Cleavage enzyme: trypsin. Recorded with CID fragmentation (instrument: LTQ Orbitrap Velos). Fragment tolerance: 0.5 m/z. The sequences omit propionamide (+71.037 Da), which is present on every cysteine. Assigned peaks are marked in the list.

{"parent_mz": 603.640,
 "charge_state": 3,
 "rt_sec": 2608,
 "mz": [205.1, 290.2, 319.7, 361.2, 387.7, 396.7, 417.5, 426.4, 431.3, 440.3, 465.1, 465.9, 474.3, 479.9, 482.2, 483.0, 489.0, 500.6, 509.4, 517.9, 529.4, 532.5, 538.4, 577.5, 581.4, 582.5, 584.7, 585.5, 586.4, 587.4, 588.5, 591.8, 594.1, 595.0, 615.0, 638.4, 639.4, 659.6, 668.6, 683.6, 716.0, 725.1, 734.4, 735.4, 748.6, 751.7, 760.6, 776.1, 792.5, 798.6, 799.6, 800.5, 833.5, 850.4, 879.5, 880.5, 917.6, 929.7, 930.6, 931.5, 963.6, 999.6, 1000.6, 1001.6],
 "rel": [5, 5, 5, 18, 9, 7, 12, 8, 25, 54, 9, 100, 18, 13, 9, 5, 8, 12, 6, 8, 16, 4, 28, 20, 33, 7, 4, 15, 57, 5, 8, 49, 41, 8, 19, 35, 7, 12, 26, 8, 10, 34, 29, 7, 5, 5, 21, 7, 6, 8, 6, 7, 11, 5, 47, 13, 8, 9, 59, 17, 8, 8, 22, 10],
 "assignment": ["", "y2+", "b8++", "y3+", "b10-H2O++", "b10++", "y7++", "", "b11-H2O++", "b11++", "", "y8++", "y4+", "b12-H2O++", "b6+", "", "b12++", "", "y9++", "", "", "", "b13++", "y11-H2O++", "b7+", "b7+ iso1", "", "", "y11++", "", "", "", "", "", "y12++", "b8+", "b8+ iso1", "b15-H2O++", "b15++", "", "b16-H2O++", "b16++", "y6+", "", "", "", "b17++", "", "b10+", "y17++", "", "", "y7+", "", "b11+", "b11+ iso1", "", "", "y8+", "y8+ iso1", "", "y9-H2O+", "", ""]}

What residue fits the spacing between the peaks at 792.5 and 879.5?
Subtraction gives 87.0, which matches the residue mass of serine (S) (87.0).

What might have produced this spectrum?
1. RGPGGGVGPGSPVEMLADR, probability 0.99